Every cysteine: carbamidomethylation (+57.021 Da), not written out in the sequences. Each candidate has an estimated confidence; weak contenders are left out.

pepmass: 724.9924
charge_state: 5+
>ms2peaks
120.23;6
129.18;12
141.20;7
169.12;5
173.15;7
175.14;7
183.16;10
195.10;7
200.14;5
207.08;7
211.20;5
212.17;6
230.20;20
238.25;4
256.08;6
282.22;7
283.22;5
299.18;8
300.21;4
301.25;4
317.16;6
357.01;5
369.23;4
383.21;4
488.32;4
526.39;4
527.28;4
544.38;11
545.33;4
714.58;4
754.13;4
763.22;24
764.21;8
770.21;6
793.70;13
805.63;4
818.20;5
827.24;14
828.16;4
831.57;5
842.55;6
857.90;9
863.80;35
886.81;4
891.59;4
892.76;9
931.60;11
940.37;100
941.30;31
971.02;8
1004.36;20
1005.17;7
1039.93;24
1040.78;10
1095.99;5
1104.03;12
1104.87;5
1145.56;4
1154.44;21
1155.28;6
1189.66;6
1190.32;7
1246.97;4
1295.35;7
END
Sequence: TQSLNPASFSPLATQAKPEKPSTLQRPQETVIR, probability 99%
Chemical formula: C158H262N46O51
Error: -1.8 ppm
Explained intensity: 61%
Bonds covered: 18 of 32
Neutral mass: 3619.926 Da
Peak annotations:
mz,ion
940.37,y16 2+
863.80,y23 3+
1039.93,y18 2+
763.22,y13 2+
1154.44,y20 2+
1004.36,y17 2+
230.20,b2
827.24,y14 2+
793.70,y21 3+
1104.03,y19 2+
544.38,b5
857.90,y23-H2O 3+ or y23-NH3 3+
892.76,y24 3+
299.18,b3-H2O
175.14,y1
212.17,b2-H2O
317.16,b3
1189.66,y21 2+
120.23,imm. F
842.55,y7
369.23,y3-H2O
545.33,b5 M+1
714.58,y12 2+
891.59,y15 2+
527.28,b5-NH3
526.39,b5-H2O
488.32,y4

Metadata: The sample was taken from Rattus norvegicus. Recorded for this sample: material: cortical neuron lysate; time: 7 days in vitro; extract: GST-14-3-3 epsilon pull-down. Peptides were produced with trypsin as the protease. Data acquired on Orbitrap Fusion. Fragment tolerance: 0.5 m/z.